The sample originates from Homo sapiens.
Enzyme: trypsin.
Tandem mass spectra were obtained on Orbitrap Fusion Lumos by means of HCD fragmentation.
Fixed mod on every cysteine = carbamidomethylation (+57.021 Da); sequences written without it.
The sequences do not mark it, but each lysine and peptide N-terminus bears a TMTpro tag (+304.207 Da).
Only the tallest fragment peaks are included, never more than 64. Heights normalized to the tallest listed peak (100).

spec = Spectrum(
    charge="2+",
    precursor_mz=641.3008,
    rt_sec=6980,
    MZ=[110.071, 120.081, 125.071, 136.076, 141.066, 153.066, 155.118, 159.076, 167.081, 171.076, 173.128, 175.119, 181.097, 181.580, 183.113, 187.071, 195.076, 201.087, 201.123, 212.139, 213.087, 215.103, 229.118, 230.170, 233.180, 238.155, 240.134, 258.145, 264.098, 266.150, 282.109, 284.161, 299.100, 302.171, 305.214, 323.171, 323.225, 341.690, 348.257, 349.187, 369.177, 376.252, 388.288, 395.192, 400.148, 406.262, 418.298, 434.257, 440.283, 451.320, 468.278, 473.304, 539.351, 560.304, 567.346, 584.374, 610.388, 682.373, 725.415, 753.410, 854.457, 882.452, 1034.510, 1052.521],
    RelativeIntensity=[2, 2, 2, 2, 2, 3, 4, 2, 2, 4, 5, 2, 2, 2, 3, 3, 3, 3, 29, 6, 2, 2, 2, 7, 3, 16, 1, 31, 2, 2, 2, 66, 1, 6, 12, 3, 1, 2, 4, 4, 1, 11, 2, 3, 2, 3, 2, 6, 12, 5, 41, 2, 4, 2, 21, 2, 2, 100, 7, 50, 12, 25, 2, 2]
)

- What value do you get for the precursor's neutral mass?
  Take the m/z, subtract 1.00728, multiply what remains by 2, and you get 1280.587 Da.

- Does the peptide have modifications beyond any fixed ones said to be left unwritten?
  Yes, as follows: phosphorylation on S7.

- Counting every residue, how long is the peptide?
  A total of 8 residues.

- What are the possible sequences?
  YVDAETS[+79.9663]L (95%)

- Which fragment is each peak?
  immonium Y: 136.08
int DA-CO: 159.08
int DA: 187.07
int AE: 201.09
y2-H3PO4: 201.12
int VD: 215.10
y2: 299.10
y3-H3PO4: 302.17
whole tag: 305.21
y3: 400.15
a1: 440.28
b1: 468.28
a2: 539.35
b2: 567.35
b3: 682.37
a4: 725.42
b4: 753.41
a5: 854.46
b5: 882.45
b7-H3PO4: 1052.52

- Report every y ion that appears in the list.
  y2 and y3.

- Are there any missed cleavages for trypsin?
  Missed sites: 0.

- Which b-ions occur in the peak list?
  b1, b2, b3, b4 and b5.

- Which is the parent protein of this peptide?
  Sodium bicarbonate cotransporter 3 (SLC4A7, Q9Y6M7), residues 1207 to 1214.